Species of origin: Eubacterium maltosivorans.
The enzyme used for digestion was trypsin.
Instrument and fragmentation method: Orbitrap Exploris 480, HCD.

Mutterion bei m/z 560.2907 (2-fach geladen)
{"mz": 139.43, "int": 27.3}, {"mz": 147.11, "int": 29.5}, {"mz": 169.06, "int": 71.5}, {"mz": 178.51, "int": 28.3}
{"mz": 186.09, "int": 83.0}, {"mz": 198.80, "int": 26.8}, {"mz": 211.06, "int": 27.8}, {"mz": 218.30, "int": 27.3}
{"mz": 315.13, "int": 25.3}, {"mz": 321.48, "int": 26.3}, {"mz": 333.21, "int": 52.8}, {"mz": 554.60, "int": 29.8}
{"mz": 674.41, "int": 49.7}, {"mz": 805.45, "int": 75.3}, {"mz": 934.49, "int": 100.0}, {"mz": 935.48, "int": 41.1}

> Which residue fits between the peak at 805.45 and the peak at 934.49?
Observed 129.04, residue mass 129.04, matched to glutamate (E).

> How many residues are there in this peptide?
10 residues.

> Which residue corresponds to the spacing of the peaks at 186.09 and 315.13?
For a gap of 129.04, the match is glutamate (E), with residue mass 129.04.

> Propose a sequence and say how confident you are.
GQEMDLLSVK
P(correct): 99%

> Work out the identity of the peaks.
147.11 y1, 169.06 b2-NH3, 186.09 b2, 315.13 b3, 333.21 y3, 674.41 y6, 805.45 y7, 934.49 y8

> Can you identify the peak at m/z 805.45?
The peak at m/z 805.45 is assigned to y7, which represents the last 7 residues (MDLLSVK), charge 1+.